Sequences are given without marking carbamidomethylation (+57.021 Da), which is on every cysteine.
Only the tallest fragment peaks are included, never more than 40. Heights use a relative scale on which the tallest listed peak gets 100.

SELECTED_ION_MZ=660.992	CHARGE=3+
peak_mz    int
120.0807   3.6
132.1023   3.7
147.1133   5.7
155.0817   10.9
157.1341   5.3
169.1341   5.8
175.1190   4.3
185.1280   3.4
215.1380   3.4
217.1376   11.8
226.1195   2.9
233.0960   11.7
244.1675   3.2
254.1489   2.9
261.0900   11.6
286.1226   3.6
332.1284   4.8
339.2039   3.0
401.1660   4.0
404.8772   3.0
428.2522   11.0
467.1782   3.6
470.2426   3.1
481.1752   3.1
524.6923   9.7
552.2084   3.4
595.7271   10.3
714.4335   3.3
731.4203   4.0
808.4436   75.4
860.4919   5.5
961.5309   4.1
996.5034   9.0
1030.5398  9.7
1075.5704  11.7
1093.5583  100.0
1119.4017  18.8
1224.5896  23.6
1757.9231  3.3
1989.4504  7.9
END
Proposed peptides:
- MEAATLDGVPGMPSNVHVR, probability 0.90
Theoretical neutral mass: 1979.9557 Da; Cleavages seen: 7 of 18; Protein match: protein-tyrosine-phosphatase (LOC113497970, A0A7E5VZB1); Location: 435-453; Organism: Trichoplusia ni; Observed mass: 1979.954 Da
Matched peaks: 1093.5583: y10+ | 808.4436: y7+ | 233.0960: a2+ | 261.0900: b2+ | 155.0817: int PG | 996.5034: y9+ | 332.1284: b3+ | 175.1190: y1+ | 286.1226: int PGM | 215.1380: int TL | 470.2426: y8++ | 254.1489: int GVP

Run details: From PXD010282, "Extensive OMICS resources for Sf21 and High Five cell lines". The study covers Spodoptera frugiperda and Trichoplusia ni. Sample details: strain: High Five; material: cells; extract: tryptic peptides, high pH reversed-phase prefractionated; method: MaxQuant Andromeda peak list, HCD FTMS. Enzyme used for proteolysis: trypsin. These are deconvoluted peaks, so an ion of higher charge, the precursor included, can appear at its 1+ m/z.